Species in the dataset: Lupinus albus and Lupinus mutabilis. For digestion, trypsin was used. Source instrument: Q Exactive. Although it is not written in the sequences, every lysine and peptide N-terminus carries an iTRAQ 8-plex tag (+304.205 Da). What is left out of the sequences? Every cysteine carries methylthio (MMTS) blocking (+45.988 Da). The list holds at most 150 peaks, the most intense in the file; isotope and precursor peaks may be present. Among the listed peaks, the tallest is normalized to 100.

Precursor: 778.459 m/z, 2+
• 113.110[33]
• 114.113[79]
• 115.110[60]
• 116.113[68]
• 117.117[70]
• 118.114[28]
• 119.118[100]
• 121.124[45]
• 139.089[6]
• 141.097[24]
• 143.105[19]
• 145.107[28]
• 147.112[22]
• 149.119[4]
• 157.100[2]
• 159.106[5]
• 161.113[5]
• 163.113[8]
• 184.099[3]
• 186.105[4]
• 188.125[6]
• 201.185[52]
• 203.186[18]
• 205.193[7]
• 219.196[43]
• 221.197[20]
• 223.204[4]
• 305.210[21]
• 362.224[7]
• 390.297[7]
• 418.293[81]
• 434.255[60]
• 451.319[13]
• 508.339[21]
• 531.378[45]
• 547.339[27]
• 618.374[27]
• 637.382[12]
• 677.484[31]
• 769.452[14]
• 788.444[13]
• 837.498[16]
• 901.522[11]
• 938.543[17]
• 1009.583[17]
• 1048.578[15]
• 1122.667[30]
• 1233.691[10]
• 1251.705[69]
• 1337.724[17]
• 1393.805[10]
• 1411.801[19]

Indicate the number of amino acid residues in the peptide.
A total of 9 residues.

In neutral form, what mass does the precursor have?
M = (m/z − 1.00728) × 2 = 1554.903 Da.

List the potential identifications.
ELATSIEGK
How sure: confident
Other contenders: none

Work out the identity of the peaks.
reporter 113.110
reporter 114.113
reporter 115.110
reporter 116.113
reporter 117.117
reporter 118.114
reporter 119.118
whole tag 305.210
b1 434.255
y1 451.319
y2 508.339
b2 547.339
b3 618.374
y3 637.382
parent-H2O 2+ 769.452
b5-H2O 788.444
y5 837.498
b6-H2O 901.522
y6 938.543
y7 1009.583
b7 1048.578
y8 1122.667

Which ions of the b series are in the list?
b1, b2, b3 and b7.